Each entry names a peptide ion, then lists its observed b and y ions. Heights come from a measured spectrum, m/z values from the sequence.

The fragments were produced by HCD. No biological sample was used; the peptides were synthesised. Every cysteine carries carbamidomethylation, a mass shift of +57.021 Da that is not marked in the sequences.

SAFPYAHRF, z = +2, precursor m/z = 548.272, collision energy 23
159.076	7	b2
166.086	10	y1
306.145	17	b3
322.187	3	y2
395.703	100	y6++
403.198	2	b4
459.246	6	y3
465.733	5	b8++
469.238	62	y7++
504.756	3	y8++
530.283	6	y4
637.298	2	b6
693.347	8	y5
774.357	2	b7
790.399	69	y6
937.468	4	y7

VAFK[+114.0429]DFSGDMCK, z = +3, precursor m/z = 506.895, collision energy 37
147.113	31	y1
171.113	47	b2
307.143	100	y2
318.181	2	b3
349.136	2	y6++
438.184	61	y3
553.211	20	y4
560.319	2	b4
601.252	6	y9++
610.232	74	y5
674.787	3	y10++
675.346	4	b5
697.264	79	y6
844.333	42	y7
959.360	64	y8
1201.498	10	y9

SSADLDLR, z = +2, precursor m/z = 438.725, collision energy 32
175.071	27	b2
175.119	13	y1
246.108	1	b3
288.203	100	y2
361.135	3	b4
403.230	15	y3
516.314	31	y4
631.341	47	y5
702.378	53	y6
789.410	8	y7

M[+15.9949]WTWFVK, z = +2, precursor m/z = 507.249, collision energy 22
147.113	38	y1
246.181	12	y2
334.122	44	b2
393.250	12	y3
435.170	12	b3
579.329	38	y4
680.377	100	y5
768.317	6	b5
866.456	25	y6
867.386	12	b6

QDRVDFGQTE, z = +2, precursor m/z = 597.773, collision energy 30
148.060	35	y1
244.093	4	b2
249.108	100	y2
400.194	7	b3
409.693	11	b7++
473.723	13	b8++
499.262	8	b4
524.246	15	b9++
614.289	33	b5
761.358	27	b6
818.379	44	b7
946.438	88	b8
951.453	3	y8
1047.485	9	b9

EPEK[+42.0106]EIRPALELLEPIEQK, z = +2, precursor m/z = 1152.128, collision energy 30
147.113	3	y1
275.171	27	y2
404.214	19	y3
614.351	100	y5
667.851	3	b11++
724.393	3	b12++
743.393	14	y6
780.935	4	b13++
924.479	10	b7
969.562	5	y8
974.559	5	y16++
1039.081	4	y17++
1087.607	26	y18++
1205.652	4	b10
1334.695	9	b11
1379.778	4	y12
1447.779	4	b12
1560.863	20	b13
1689.906	38	b14

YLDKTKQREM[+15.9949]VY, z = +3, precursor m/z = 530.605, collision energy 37
182.081	100	y1
277.155	20	b2
281.150	12	y2
392.182	9	b3
428.185	2	y3
520.277	2	b4
535.769	8	y8++
581.814	13	b9++
599.816	23	y9++
621.324	6	b5
655.332	40	b10++
657.330	43	y10++
704.866	10	b11++
713.329	9	y5
713.872	42	y11++
841.387	18	y6
969.482	21	y7
1070.530	26	y8

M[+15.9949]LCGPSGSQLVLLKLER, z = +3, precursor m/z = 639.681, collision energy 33
175.119	38	y1
261.127	41	b2
304.162	10	y2
329.716	3	y5++
386.258	7	y6++
417.246	37	y3
421.157	38	b3
435.792	9	y7++
478.179	4	b4
492.334	5	y8++
545.341	48	y4
556.364	3	y9++
599.880	8	y10++
658.425	56	y5
662.264	3	b6
671.906	13	y12++
719.285	4	b7
720.433	66	y13++
748.943	71	y14++
771.509	100	y6
806.317	2	b8
828.959	54	y15++
870.577	70	y7
885.501	5	y16++
934.376	8	b9
983.661	38	y8
1047.460	3	b10
1111.720	15	y9
1198.752	14	y10
1255.773	16	y11
1342.805	13	y12
1439.858	4	y13

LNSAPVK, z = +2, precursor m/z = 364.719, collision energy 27
147.113	19	y1
228.134	21	b2
246.181	4	y2
315.166	2	b3
343.234	81	y3
414.271	13	y4
501.303	77	y5
615.346	100	y6

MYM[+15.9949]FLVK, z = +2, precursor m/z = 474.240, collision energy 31
147.113	30	y1
246.181	20	y2
295.111	26	b2
359.265	13	y3
408.720	13	y6++
442.146	12	b3
506.334	29	y4
589.215	6	b4
653.369	76	y5
702.299	3	b5
816.432	100	y6